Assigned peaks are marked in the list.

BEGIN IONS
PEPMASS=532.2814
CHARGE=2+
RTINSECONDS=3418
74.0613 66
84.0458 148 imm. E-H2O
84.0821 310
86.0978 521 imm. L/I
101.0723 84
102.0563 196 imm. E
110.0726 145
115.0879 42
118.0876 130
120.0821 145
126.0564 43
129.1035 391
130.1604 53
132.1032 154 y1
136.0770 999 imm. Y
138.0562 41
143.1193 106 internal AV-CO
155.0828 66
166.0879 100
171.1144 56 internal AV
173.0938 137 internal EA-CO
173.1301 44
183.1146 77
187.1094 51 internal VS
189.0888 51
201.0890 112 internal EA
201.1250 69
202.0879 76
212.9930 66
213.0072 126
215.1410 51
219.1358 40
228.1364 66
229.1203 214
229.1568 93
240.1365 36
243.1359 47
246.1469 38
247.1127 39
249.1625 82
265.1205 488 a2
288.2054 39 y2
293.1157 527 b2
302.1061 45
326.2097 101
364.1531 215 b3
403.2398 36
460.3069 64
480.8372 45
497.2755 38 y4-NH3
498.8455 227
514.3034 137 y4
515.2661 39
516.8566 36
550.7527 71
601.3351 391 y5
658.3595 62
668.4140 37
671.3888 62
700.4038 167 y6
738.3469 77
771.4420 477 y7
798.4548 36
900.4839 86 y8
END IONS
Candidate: YEAVSPERL
Est. probability: 0.99
Modified residues: none
Monoisotopic mass: 1062.5346 Da
Intensity explained: 57%
Species: Homo sapiens
Measured neutral mass: 1062.548 Da
Residues whose order the peaks leave open: P6-E7

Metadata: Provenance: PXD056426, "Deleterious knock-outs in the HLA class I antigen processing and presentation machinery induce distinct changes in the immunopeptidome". This sample is of Homo sapiens origin. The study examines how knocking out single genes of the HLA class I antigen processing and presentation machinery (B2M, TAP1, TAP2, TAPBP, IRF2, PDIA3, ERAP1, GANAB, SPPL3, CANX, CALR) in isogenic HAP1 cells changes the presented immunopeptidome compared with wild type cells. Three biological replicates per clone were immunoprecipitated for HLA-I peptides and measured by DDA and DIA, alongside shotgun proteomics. Recorded for this sample: strain: HAP1; material: cultured cells; extract: HLA class I immunopeptides (W6/32 immunoprecipitation). Digestion enzyme: none used. Acquisition details: instrument Q Exactive HF, fragmentation HCD.